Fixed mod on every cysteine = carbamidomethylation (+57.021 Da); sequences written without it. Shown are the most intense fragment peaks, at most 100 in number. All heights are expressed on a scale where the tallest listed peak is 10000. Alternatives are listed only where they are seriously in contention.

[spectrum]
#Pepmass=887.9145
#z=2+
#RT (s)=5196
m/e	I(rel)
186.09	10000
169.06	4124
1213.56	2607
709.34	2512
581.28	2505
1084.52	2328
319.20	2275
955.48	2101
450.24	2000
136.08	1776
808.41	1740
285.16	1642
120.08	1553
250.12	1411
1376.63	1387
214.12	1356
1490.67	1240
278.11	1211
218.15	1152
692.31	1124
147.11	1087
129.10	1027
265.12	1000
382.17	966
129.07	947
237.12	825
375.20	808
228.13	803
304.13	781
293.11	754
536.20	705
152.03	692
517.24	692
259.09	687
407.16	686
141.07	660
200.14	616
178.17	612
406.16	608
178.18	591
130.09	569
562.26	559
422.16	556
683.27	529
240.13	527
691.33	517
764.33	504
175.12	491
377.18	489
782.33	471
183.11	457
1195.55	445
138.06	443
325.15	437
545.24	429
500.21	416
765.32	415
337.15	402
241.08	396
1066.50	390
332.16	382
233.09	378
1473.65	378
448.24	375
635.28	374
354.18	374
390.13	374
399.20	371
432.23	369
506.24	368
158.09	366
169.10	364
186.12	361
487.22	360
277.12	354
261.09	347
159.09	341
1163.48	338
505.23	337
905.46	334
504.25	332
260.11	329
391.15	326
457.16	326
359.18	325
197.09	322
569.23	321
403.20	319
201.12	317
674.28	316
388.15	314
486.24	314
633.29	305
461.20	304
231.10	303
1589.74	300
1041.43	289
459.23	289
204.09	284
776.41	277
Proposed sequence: GQVNYEEFVQMMTAK (prob. 99%)
Elemental formula: C77H119N19O25S2
Monoisotopic mass: 1773.8066 Da
Intensity explained: 78%
Neutral mass: 1773.814 Da
Specificity: one end was not made by the enzyme
What each peak is: [(120.08, "imm F"), (129.10, "y1-H2O"), (130.09, "y1-NH3"), (136.08, "imm Y"), (147.11, "y1"), (158.09, "a2"), (169.06, "b2-NH3"), (186.09, "b2"), (186.12, "VN-CO internal"), (200.14, "y2-H2O"), (201.12, "y2-NH3"), (214.12, "VN internal"), (218.15, "y2"), (228.13, "QV internal"), (231.10, "EE-CO internal"), (241.08, "EE-H2O internal"), (250.12, "NY-CO internal"), (259.09, "EE internal"), (260.11, "QM internal"), (265.12, "YE-CO internal"), (277.12, "EF internal"), (278.11, "NY internal"), (285.16, "b3"), (293.11, "YE internal"), (319.20, "y3"), (359.18, "VQM internal"), (375.20, "FVQ internal"), (377.18, "VNY internal"), (382.17, "b4-NH3"), (388.15, "EEF-H2O internal"), (391.15, "QMM internal"), (399.20, "b4"), (406.16, "EEF internal"), (407.16, "NYE internal"), (422.16, "YEE internal"), (432.23, "y4-H2O"), (450.24, "y4"), (504.25, "EFVQ internal"), (505.23, "EEFV internal"), (506.24, "FVQM internal"), (536.20, "NYEE internal"), (545.24, "b5-NH3"), (562.26, "b5"), (569.23, "YEEF internal"), (581.28, "y5"), (674.28, "b6-NH3"), (691.33, "y6-H2O"), (692.31, "y6-NH3"), (709.34, "y6"), (808.41, "y7"), (955.48, "y8"), (1084.52, "y9"), (1195.55, "y10-H2O"), (1213.56, "y10"), (1376.63, "y11"), (1473.65, "y12-NH3"), (1490.67, "y12"), (1589.74, "y13")]

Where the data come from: Conditions of this sample: organism: Mus musculus; material: brain; treatment: sialidase. The digest was prepared with trypsin. Instrument: Orbitrap Fusion Lumos, HCD.